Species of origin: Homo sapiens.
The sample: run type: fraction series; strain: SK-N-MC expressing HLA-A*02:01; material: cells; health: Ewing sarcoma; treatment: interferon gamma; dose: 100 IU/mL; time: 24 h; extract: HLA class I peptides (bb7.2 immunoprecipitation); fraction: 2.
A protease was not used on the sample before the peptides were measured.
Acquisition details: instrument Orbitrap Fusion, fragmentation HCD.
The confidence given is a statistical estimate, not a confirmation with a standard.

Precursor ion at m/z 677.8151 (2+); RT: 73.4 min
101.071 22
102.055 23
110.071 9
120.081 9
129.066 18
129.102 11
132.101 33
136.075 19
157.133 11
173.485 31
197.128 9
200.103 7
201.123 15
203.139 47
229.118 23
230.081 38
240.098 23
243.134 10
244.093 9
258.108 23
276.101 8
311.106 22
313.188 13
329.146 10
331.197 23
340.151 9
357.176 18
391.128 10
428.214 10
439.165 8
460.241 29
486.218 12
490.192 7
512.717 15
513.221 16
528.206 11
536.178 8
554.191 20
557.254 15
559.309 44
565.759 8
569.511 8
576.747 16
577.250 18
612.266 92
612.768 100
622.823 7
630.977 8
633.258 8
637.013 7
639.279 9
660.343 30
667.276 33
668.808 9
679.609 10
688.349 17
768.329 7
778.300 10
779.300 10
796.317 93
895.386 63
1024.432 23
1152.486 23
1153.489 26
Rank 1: YM[+15.9949]QDLEVEQAL
Confidence: firm, 99%
Also possible: nothing close
Chemical formula: C58H91N13O22S | Calculated mass: 1353.6122 Da | Precursor error: +2.5 ppm | Backbone bonds with an ion: 9 of 10 | From protein: Interferon regulatory factor 1 (IRF1, P10914) | Species: Homo sapiens | Observed mass: 1353.616 Da
Peak assignments:
immonium Q: 101.07
immonium E: 102.06
y1: 132.10
immonium Y: 136.08
int QA: 200.10
int DL-CO: 201.12
y2: 203.14
int DL: 229.12
int EQ-H2O: 240.10
int LE: 243.13
int QD: 244.09
int EQ: 258.11
int M[+15.9949]Q: 276.10
b2: 311.11
y3-H2O: 313.19
int EQA: 329.15
y3: 331.20
int QDL: 357.18
int M[+15.9949]QD: 391.13
int VEQA: 428.21
b3: 439.17
y4: 460.24
int QDLE: 486.22
b4-CH4SO: 490.19
b4-H2O: 536.18
b4: 554.19
y5: 559.31
a5: 639.28
b5: 667.28
parent-H2O²⁺: 668.81
y6: 688.35
b6-H2O: 778.30
b6: 796.32
b7: 895.39
b8: 1024.43
b9: 1152.49
b9 iso1: 1153.49